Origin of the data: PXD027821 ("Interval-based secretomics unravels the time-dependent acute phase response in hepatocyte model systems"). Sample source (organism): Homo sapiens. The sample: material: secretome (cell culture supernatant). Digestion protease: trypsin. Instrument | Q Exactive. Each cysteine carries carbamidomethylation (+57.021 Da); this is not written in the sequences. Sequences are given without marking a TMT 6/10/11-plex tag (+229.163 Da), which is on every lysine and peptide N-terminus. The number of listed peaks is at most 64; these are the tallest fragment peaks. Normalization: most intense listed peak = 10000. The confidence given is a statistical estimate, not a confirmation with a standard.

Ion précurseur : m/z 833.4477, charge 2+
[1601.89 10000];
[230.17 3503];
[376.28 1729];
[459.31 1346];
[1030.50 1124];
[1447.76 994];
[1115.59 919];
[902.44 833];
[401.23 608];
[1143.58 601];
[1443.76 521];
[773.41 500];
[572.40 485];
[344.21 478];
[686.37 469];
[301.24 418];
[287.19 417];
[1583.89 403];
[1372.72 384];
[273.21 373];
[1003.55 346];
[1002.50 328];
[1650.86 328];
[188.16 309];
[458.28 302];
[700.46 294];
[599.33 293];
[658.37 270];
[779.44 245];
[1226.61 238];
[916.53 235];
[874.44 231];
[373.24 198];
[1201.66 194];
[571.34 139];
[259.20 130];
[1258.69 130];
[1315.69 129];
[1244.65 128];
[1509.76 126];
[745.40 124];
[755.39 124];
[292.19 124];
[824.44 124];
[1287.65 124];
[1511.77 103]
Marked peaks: y1 = 376.28 | b1 = 287.19 | b2 = 344.21 | b3 = 401.23 | b5 = 599.33 | b6 = 686.37 | b7 = 773.41 | b8 = 902.44 | b9 = 1030.50 | b10 = 1143.58 | y2-CH4SO = 459.31 | y3-CH4SO = 572.40 | y4-CH4SO = 700.46 | y6-CH4SO = 916.53 | y9-CH4SO = 1201.66 | y10-CH4SO = 1258.69 | b7-H2O = 755.39 | a1 = 259.20 | a3 = 373.24 | a5 = 571.34 | a6 = 658.37 | a7 = 745.40 | a8 = 874.44 | a9 = 1002.50 | a10 = 1115.59 | precursor-H2O++ = 824.44 | intact tag = 230.17
Match: GGGPTSSEQIM(+15.99)K, probability 99%
Mods: oxidation on M11 | Formula: C64[13C]8H122N16[15N]2O24S | Theoretical neutral mass: 1664.8809 Da | Bond coverage: 10 of 11 | Protein: Apoptosis regulator BAX (BAX, Q07812) | Organism: Homo sapiens | Order taken from the database: P4-T5